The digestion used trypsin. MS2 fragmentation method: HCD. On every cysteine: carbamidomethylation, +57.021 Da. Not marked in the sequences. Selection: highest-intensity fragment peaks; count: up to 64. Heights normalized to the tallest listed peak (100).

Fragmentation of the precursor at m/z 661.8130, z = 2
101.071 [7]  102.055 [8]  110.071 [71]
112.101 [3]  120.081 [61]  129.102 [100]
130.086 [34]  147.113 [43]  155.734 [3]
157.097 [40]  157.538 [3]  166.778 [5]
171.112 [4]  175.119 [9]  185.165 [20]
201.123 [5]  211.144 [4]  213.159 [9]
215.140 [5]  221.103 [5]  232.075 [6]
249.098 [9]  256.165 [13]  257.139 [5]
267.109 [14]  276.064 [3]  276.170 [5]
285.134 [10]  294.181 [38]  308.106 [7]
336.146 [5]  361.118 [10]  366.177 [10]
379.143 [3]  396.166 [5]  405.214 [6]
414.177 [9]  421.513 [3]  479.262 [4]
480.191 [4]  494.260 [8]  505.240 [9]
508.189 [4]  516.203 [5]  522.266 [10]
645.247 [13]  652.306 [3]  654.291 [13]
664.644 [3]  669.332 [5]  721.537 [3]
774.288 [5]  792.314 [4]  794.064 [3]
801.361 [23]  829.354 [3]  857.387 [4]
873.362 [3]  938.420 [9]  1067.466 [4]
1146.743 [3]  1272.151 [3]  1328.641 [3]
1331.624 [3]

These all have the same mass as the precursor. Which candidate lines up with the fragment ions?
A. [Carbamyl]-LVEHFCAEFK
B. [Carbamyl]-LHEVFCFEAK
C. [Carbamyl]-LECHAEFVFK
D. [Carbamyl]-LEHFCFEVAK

Best fit: A

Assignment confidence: high, 99%
What each peak is:
y1+	147.113
y2+	294.181
y4+	494.260
y5+	654.291
y6+	801.361
y7+	938.420
y8+	1067.466
b1+	157.097
b2+	256.165
b4+	522.266
b5+	669.332
y1-NH3+	130.086
y2-H2O+	276.170
y3-H2O+	405.214
a1+	129.102
internal-CA	232.075
internal-EH-H2O	249.098
internal-HF-CO	257.139
internal-EH	267.109
internal-HF	285.134
internal-FC	308.106
internal-CAE	361.118
internal-VEH	366.177
internal-FCA	379.143
internal-EHF-H2O	396.166
internal-EHF	414.177
internal-FCAE	508.189
internal-HFCA	516.203
Imm-E	102.055
Imm-H	110.071
Imm-F	120.081